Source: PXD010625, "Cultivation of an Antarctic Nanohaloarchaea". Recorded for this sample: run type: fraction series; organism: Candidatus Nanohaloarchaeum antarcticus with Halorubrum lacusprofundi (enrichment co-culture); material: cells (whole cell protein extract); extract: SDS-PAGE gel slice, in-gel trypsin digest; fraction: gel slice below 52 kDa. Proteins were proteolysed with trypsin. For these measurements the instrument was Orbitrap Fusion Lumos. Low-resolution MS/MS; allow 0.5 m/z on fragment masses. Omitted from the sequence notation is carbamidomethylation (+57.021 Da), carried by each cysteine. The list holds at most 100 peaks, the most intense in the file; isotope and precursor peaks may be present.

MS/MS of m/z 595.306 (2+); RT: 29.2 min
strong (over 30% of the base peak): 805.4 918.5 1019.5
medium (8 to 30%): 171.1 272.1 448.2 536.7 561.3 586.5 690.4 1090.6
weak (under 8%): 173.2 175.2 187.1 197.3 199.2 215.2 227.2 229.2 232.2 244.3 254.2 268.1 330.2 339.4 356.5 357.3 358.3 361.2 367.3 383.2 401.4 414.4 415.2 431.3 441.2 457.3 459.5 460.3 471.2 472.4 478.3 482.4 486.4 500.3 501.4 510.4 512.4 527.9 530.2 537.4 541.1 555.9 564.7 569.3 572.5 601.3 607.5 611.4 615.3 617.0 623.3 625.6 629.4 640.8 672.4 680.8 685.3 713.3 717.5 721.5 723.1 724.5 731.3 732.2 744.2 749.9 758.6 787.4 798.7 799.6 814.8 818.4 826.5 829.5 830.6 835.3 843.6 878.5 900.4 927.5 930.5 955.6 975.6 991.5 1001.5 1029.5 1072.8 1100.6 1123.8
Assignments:
- b2, 171.1
- y2, 232.2
- b3-H2O, 254.2
- b3, 272.1
- a4, 357.3
- y3, 361.2
- b4-H2O, 367.3
- y4, 448.2
- b5-H2O, 482.4
- y9++, 510.4
- y10-H2O++, 536.7
- y5, 561.3
- parent-H2O++, 586.5
- b6-H2O, 611.4
- y6-H2O, 672.4
- y6, 690.4
- b7-H2O, 724.5
- y7-H2O, 787.4
- y7, 805.4
- b8, 829.5
- b8 iso1, 830.6
- y8, 918.5
- y9, 1019.5
- y10, 1090.6
Ranking: {"VATLDELSEGR": "99%"}
Monoisotopic mass: 1188.5986 Da; Explained intensity: 73%; Bonds covered: 9 of 10